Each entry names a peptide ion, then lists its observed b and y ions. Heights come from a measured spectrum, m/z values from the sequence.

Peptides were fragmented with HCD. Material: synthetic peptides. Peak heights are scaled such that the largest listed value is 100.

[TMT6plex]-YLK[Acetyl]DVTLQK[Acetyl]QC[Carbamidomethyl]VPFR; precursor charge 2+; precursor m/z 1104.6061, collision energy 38
m/z 175.12, Int. 27.0 (y1)
m/z 322.19, Int. 3.0 (y2)
m/z 393.23, Int. 100.0 (b1)
m/z 419.24, Int. 42.0 (y3)
m/z 506.32, Int. 40.0 (b2)
m/z 518.31, Int. 10.0 (y4)
m/z 676.42, Int. 20.0 (b3)
m/z 701.91, Int. 3.0 (b9++)
m/z 791.45, Int. 56.0 (b4)
m/z 806.40, Int. 6.0 (y6)
m/z 890.52, Int. 13.0 (b5)
m/z 976.50, Int. 6.0 (y7)
m/z 991.57, Int. 12.0 (b6)
m/z 1217.65, Int. 4.0 (y9)
m/z 1232.71, Int. 6.0 (b8)
m/z 1318.69, Int. 6.0 (y10)
m/z 1402.81, Int. 2.0 (b9)
m/z 1417.76, Int. 10.0 (y11)
m/z 1532.79, Int. 4.0 (y12)
m/z 1702.89, Int. 1.0 (y13)

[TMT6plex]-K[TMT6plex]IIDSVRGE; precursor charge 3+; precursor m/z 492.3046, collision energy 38
m/z 148.06, Int. 7.0 (y1)
m/z 205.08, Int. 12.0 (y2)
m/z 294.22, Int. 26.0 (b1++)
m/z 350.76, Int. 27.0 (b2++)
m/z 407.30, Int. 11.0 (b3++)
m/z 460.25, Int. 7.0 (y4)
m/z 464.82, Int. 100.0 (b4++)
m/z 508.33, Int. 70.0 (b5++)
m/z 547.28, Int. 64.0 (y5)
m/z 557.87, Int. 21.0 (b6++)
m/z 662.31, Int. 18.0 (y6)
m/z 775.39, Int. 15.0 (y7)
m/z 888.48, Int. 18.0 (y8)

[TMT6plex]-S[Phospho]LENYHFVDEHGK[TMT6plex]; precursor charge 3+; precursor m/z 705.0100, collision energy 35
m/z 285.68, Int. 30.0 (y3++)
m/z 350.20, Int. 6.0 (y4++)
m/z 376.28, Int. 33.0 (y1)
m/z 397.17, Int. 10.0 (b1)
m/z 407.72, Int. 8.0 (y5++)
m/z 433.30, Int. 100.0 (y2)
m/z 457.25, Int. 7.0 (y6++)
m/z 527.23, Int. 29.0 (b6++)
m/z 530.78, Int. 11.0 (y7++)
m/z 570.36, Int. 49.0 (y3)
m/z 599.31, Int. 6.0 (y8++)
m/z 600.77, Int. 9.0 (b7++)
m/z 639.30, Int. 5.0 (b3)
m/z 650.30, Int. 2.0 (b8++)
m/z 680.85, Int. 2.0 (y9++)
m/z 699.40, Int. 26.0 (y4)
m/z 707.82, Int. 6.0 (b9++)
m/z 737.87, Int. 2.0 (y10++)
m/z 753.34, Int. 17.0 (b4)
m/z 814.43, Int. 33.0 (y5)
m/z 858.93, Int. 1.0 (y12++)
m/z 913.49, Int. 22.0 (y6)
m/z 916.40, Int. 27.0 (b5)
m/z 1060.56, Int. 11.0 (y7)
m/z 1197.62, Int. 2.0 (y8)

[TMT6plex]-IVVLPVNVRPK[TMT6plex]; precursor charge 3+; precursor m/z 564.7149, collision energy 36
m/z 237.17, Int. 12.0 (y2++)
m/z 343.25, Int. 55.0 (b1)
m/z 364.75, Int. 6.0 (y4++)
m/z 376.28, Int. 24.0 (y1)
m/z 442.32, Int. 40.0 (b2)
m/z 473.33, Int. 100.0 (y2)
m/z 519.83, Int. 54.0 (y7++)
m/z 541.39, Int. 59.0 (b3)
m/z 576.38, Int. 38.0 (y8++)
m/z 610.41, Int. 28.0 (b9++)
m/z 625.91, Int. 43.0 (y9++)
m/z 654.48, Int. 96.0 (b4)
m/z 675.45, Int. 100.0 (y10++)
m/z 842.54, Int. 8.0 (y5)
m/z 850.60, Int. 16.0 (b6)
m/z 964.64, Int. 9.0 (b7)
m/z 1038.66, Int. 58.0 (y7)
m/z 1151.75, Int. 9.0 (y8)
m/z 1250.81, Int. 4.0 (y9)

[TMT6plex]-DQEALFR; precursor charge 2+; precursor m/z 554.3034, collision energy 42
m/z 175.12, Int. 100.0 (y1)
m/z 322.19, Int. 12.0 (y2)
m/z 345.20, Int. 42.0 (b1)
m/z 435.27, Int. 6.0 (y3)
m/z 473.26, Int. 29.0 (b2)
m/z 506.31, Int. 33.0 (y4)
m/z 602.30, Int. 86.0 (b3)
m/z 635.35, Int. 5.0 (y5)
m/z 673.34, Int. 86.0 (b4)
m/z 763.41, Int. 38.0 (y6)
m/z 786.42, Int. 28.0 (b5)

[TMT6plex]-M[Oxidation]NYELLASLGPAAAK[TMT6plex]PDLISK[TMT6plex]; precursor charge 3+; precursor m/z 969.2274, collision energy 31
m/z 376.28, Int. 14.0 (y1)
m/z 377.21, Int. 7.0 (b1)
m/z 463.31, Int. 16.0 (y2)
m/z 491.25, Int. 5.0 (b2)
m/z 576.39, Int. 4.0 (y3)
m/z 629.91, Int. 16.0 (y7++)
m/z 654.31, Int. 6.0 (b3)
m/z 665.43, Int. 12.0 (y8++)
m/z 689.48, Int. 34.0 (y4)
m/z 700.95, Int. 16.0 (y9++)
m/z 783.35, Int. 13.0 (b4)
m/z 784.99, Int. 44.0 (y11++)
m/z 813.50, Int. 50.0 (y12++)
m/z 870.05, Int. 16.0 (y13++)
m/z 896.44, Int. 18.0 (b5)
m/z 901.56, Int. 97.0 (y6)
m/z 913.56, Int. 24.0 (y14++)
m/z 1003.06, Int. 100.0 (b15++)
m/z 1005.62, Int. 18.0 (y16++)
m/z 1009.52, Int. 17.0 (b6)
m/z 1062.16, Int. 22.0 (y17++)
m/z 1080.56, Int. 16.0 (b7)
m/z 1109.10, Int. 30.0 (b17++)
m/z 1126.69, Int. 10.0 (y18++)
m/z 1167.59, Int. 11.0 (b8)
m/z 1208.22, Int. 7.0 (y19++)
m/z 1222.19, Int. 8.0 (b19++)
m/z 1258.81, Int. 12.0 (y7)
m/z 1265.24, Int. 11.0 (y20++)
m/z 1280.68, Int. 7.0 (b9)
m/z 1329.85, Int. 14.0 (y8)
m/z 1337.70, Int. 15.0 (b10)
m/z 1400.89, Int. 5.0 (y9)
m/z 1568.98, Int. 9.0 (y11)